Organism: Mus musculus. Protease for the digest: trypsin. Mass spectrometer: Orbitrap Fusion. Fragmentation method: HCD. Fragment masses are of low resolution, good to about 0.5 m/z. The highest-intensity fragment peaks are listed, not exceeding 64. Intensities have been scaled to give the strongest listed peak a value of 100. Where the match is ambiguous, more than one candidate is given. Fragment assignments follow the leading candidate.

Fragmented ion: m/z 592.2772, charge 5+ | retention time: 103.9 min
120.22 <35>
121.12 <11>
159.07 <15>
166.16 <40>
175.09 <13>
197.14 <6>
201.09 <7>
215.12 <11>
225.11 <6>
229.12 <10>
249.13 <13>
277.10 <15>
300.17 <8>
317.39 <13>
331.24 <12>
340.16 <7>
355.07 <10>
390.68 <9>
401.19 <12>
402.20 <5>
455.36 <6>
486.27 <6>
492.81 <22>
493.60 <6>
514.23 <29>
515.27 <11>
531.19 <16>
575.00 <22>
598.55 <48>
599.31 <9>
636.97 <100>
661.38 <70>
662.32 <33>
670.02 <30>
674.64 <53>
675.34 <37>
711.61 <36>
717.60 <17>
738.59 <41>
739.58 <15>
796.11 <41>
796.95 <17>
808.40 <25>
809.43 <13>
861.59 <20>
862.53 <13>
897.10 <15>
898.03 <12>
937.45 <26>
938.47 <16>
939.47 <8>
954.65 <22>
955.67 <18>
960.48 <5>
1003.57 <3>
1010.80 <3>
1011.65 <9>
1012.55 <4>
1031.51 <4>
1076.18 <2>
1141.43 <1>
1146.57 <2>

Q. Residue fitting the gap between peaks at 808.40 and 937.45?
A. The gap equals 129.05 and corresponds to glutamate (E), which has a residue mass of 129.04.

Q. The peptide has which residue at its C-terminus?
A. Residue: arginine (R).

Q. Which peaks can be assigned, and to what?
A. 120.22 -> imm F; 166.16 -> y(2) 2+; 175.09 -> y(1); 201.09 -> b(3) 2+; 331.24 -> y(2); 401.19 -> b(3); 402.20 -> b(3) isotope; 486.27 -> a(4); 492.81 -> y(12) 3+; 514.23 -> b(4); 515.27 -> b(4) isotope; 531.19 -> y(13) 3+ or y(4)-H2O; 598.55 -> y(15) 3+; 636.97 -> y(16) 3+; 661.38 -> b(5); 662.32 -> b(5) isotope; 670.02 -> y(11) 2+; 674.64 -> y(17) 3+; 717.60 -> y(18) 3+; 738.59 -> y(12) 2+; 796.11 -> y(13) 2+; 808.40 -> b(6); 809.43 -> b(6) isotope; 861.59 -> y(14) 2+; 897.10 -> y(15) 2+; 937.45 -> b(7); 938.47 -> b(7) isotope; 954.65 -> y(16) 2+; 1010.80 -> y(17) 2+

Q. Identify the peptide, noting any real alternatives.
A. ERDLFFELDAMDHLESFIAECDRR
ID confidence: 0.99